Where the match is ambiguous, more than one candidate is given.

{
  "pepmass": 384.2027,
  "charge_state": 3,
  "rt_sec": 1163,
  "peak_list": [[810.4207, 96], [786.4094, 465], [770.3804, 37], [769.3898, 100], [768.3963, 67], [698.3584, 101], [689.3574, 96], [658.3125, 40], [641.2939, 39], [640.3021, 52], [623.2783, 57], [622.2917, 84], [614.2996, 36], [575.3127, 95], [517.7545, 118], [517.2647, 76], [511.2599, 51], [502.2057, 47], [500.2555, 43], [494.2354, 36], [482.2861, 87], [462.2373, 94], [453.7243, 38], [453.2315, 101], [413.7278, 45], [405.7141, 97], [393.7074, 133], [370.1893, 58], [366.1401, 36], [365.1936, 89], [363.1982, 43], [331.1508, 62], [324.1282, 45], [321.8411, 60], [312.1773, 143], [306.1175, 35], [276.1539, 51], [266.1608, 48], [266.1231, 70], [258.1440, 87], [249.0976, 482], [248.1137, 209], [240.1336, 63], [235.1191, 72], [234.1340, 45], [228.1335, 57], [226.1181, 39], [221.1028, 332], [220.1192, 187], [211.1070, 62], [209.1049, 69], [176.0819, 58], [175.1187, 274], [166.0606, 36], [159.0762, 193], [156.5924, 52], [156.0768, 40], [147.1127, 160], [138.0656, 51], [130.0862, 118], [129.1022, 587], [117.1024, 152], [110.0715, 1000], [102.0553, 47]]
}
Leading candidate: VQHPNGNKEK - almost certain
Modifications: none | Error: -2.4 ppm | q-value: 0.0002 | Protein match: Immunoglobulin heavy constant mu (IGHM, P01871) | Protein positions: 90-99 | Species: Homo sapiens | Order taken from the database: V1-Q2, G6-K8
Ion assignments:
102.0553: E immonium
110.0715: H immonium
129.1022: y1-H2O
130.0862: y1-NH3
147.1127: y1
211.1070: b2-NH3
228.1335: b2
235.1191: int(HP)
258.1440: y2-H2O
266.1231: int(QH)
276.1539: y2
365.1936: b3
393.7074: y7(2+)
453.2315: y8-H2O(2+)
453.7243: y8-NH3(2+)
462.2373: b4
494.2354: b9-NH3(2+)
511.2599: int(PNGNK)
517.2647: y9-H2O(2+)
517.7545: y9-NH3(2+)
575.3127: y5
640.3021: int(PNGNKE)
689.3574: y6
768.3963: y7-H2O
769.3898: y7-NH3
786.4094: y7

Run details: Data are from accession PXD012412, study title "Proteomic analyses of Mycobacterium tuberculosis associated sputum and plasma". The study's record names Mycobacterium tuberculosis and Homo sapiens. Conditions of this sample: material: blood plasma; extract: FASP tryptic digest. The proteins underwent trypsin digestion. Instrument and fragmentation method: Q Exactive, HCD.